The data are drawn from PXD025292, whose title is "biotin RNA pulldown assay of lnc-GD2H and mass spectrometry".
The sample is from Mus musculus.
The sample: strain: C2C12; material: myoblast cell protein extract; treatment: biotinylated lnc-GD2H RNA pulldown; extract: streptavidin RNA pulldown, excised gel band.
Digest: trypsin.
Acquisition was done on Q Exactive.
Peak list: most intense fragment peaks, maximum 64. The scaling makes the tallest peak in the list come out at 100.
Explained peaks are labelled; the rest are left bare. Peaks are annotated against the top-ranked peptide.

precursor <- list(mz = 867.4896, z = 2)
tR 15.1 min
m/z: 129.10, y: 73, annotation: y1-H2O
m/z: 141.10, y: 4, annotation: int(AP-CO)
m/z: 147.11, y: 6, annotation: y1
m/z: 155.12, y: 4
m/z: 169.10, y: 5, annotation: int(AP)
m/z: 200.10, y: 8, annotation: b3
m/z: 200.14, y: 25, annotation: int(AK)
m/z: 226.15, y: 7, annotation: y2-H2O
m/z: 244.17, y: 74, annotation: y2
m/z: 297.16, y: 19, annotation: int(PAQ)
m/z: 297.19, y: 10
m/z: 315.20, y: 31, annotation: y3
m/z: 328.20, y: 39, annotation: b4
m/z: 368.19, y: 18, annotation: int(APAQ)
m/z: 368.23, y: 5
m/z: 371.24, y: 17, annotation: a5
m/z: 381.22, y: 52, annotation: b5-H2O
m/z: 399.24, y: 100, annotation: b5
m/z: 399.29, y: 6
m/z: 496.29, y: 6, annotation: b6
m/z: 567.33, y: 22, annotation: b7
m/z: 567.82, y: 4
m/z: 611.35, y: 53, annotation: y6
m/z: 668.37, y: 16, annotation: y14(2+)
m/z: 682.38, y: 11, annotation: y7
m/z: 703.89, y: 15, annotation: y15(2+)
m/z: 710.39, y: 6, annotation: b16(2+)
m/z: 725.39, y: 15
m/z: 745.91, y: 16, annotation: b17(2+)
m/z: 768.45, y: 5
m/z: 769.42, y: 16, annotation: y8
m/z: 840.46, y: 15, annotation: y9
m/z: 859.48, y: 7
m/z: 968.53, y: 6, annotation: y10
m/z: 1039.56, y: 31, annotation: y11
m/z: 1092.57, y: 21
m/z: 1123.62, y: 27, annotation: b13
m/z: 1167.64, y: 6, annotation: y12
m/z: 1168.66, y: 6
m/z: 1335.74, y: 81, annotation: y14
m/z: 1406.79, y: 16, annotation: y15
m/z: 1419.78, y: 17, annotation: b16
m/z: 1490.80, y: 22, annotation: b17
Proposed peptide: AGAKAPAKAQASAPAQAPK
Confidence: 99%
Other possibilities: none in contention
PTMs: none
Elemental formula: C75H128N24O23
Monoisotopic mass: 1732.9584 Da
Error: +3.6 ppm
Share of listed intensity explained: 91%
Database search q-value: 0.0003
Organism: Mus musculus
Neutral mass: 1732.965 Da
Order taken from the database: A1-A3, P14-Q16